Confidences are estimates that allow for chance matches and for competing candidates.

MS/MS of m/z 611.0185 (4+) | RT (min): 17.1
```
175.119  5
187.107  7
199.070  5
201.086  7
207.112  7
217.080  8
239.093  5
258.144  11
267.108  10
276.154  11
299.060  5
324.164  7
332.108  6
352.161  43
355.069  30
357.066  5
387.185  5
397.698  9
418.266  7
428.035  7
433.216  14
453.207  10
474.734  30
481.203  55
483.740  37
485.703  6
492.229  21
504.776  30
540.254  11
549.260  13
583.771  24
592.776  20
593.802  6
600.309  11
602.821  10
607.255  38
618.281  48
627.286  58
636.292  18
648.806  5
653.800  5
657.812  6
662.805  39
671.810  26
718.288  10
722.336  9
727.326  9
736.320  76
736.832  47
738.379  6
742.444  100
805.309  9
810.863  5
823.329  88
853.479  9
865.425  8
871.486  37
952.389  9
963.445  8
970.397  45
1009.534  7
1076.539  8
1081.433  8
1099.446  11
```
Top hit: TGRDGIHGATMSSAEFSEDSEEK
Match confidence: secure
Mods: none
Elemental formula: C98H153N29O42S
Error: +0.0 ppm
Explained intensity: 48%
Backbone bonds with an ion: 13 of 22
Species: Caulobacter vibrioides
Residues the ladder does not order: T1-I6, H7-G8, S17-E18, S20-E21, E22-K23
Annotation:
```
175.119  5 ?
187.107  7 ?
199.070  5 int SE-H2O
201.086  7 int AE
207.112  7 ?
217.080  8 int SE
239.093  5 ?
258.144  11 y2-H2O
267.108  10 ?
276.154  11 y2
299.060  5 ?
324.164  7 ?
332.108  6 int SED
352.161  43 ?
355.069  30 ?
357.066  5 ?
387.185  5 y3-H2O
397.698  9 b8++
418.266  7 ?
428.035  7 ?
433.216  14 b9++
453.207  10 ?
474.734  30 b10-H2O++
481.203  55 ?
483.740  37 b10++
485.703  6 y8++
492.229  21 y4
504.776  30 ?
540.254  11 ?
549.260  13 b11++
583.771  24 b12-H2O++
592.776  20 b12++
593.802  6 ?
600.309  11 b6
602.821  10 ?
607.255  38 y5
618.281  48 ?
627.286  58 b13-H2O++
636.292  18 b13++
648.806  5 ?
653.800  5 ?
657.812  6 ?
662.805  39 b14-H2O++
671.810  26 b14++
718.288  10 y6-H2O
722.336  9 ?
727.326  9 b15-H2O++
736.320  76 ?
736.832  47 ?
738.379  6 ?
742.444  100 ?
805.309  9 ?
810.863  5 ?
823.329  88 y7
853.479  9 ?
865.425  8 b9
871.486  37 ?
952.389  9 y8-H2O
963.445  8 ?
970.397  45 y8
1009.534  7 ?
1076.539  8 ?
1081.433  8 y9-H2O
1099.446  11 y9
```

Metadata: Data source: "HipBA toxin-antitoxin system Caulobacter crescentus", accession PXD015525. Sample from Caulobacter vibrioides NA1000. Conditions of this sample: strain: NA1000; material: cells; genotype: wild type; time: exponential phase; medium: PYE; extract: SCX fraction, IMAC phosphopeptide enrichment. The protein sample was treated with trypsin for digestion. Tandem mass spectra were obtained on Q Exactive by means of HCD fragmentation.